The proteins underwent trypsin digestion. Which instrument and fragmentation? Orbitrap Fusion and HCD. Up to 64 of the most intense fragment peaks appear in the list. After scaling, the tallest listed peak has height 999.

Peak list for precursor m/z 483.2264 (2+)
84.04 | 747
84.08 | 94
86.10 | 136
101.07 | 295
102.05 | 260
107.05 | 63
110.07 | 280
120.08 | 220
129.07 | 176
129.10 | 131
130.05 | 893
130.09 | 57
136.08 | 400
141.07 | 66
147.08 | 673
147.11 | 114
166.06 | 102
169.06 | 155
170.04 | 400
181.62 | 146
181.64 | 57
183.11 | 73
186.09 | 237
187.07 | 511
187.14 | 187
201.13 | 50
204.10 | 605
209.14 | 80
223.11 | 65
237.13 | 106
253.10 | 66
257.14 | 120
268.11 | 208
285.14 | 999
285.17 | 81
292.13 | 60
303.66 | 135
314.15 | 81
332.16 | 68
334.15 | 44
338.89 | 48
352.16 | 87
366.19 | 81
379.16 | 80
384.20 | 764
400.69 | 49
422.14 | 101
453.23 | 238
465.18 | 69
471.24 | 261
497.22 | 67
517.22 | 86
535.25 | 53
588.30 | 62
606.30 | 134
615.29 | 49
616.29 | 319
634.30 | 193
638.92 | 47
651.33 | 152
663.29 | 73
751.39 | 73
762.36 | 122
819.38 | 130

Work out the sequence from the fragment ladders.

Precursor m/z 483.2264, charge 2+, neutral mass 964.438 Da.

y series, reading in from the C-terminus, initial value water plus a proton (19.018):
y1 147.08: +128.06 = Q
y2 204.10: +57.02 = G
y3 332.16: +128.06 = Q
From the last y ion up to MH+: 633.29 = residues not identified by this step

b ions: N-terminus first, starting mass one proton (1.007):
b2 285.14: +284.13 = a gap that fits F + H (order open)
b3 384.20: +99.06 = V
b4 471.24: +87.04 = S
b5 634.30: +163.06 = Y
b6 762.36: +128.06 = Q
b7 819.38: +57.02 = G
Step from the last b ion to MH+ less water: 128.05 = Q

Combined: [gap 284.13]VSYQGQ. These steps give only the mass of each gap.

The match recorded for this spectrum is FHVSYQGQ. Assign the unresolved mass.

FH weighs 284.127, for the gap of 284.13.
Peptide mass: 964.440 Da (calculated).

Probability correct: 99%
Ions assigned: 84.04 imm(Q-17), 101.07 imm(Q), 110.07 imm(H), 120.08 imm(F), 129.07 y1-18, 130.05 y1-17, 136.08 imm(Y), 147.08 y1, 186.09 y2-18, 187.07 y2-17, 204.10 y2, 209.14 internal HV-28, 237.13 internal HV, 257.14 a2, 285.14 b2, 292.13 internal YQ, 314.15 y3-18, 332.16 y3, 366.19 b3-18, 379.16 internal SYQ, 384.20 b3, 400.69 y7-18^2+, 453.23 b4-18, 471.24 b4, 606.30 a5, 616.29 b5-18, 634.30 b5, 762.36 b6, 819.38 b7